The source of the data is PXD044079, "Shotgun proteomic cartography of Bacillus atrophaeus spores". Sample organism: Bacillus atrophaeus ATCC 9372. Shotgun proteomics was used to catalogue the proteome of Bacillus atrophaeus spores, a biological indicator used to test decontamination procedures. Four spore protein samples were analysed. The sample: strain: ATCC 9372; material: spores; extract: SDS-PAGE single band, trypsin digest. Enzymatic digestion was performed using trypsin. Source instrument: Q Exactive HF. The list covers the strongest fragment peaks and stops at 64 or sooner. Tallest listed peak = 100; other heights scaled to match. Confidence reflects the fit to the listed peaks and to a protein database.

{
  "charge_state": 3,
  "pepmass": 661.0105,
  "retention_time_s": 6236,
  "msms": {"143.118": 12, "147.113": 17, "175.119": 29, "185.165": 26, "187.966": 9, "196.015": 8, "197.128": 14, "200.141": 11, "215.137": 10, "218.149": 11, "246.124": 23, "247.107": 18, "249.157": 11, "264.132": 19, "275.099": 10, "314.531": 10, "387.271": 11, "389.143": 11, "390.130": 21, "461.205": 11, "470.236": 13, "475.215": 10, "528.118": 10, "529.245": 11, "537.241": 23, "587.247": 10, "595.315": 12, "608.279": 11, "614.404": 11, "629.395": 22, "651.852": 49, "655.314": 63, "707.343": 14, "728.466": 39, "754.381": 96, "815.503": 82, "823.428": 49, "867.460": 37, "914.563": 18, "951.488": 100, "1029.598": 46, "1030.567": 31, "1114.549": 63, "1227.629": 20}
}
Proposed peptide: (-17.03)-QIVDRLDQYIVGQHDAK [almost certain]
Modifications: cyclisation to pyroglutamate on the N-terminus | Elemental formula: C87H137N25O28 | Matched intensity: 44% | Bond coverage: 9 of 16 | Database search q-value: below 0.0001 | Measured neutral mass: 1980.010 Da
Fragment assignments:
m/z 147.113: y1
m/z 218.149: y2
m/z 470.236: y4
m/z 655.314: y6
m/z 754.381: y7
m/z 867.460: y8
m/z 595.315: b5
m/z 823.428: b7
m/z 951.488: b8
m/z 1114.549: b9
m/z 1227.629: b10
m/z 197.128: a2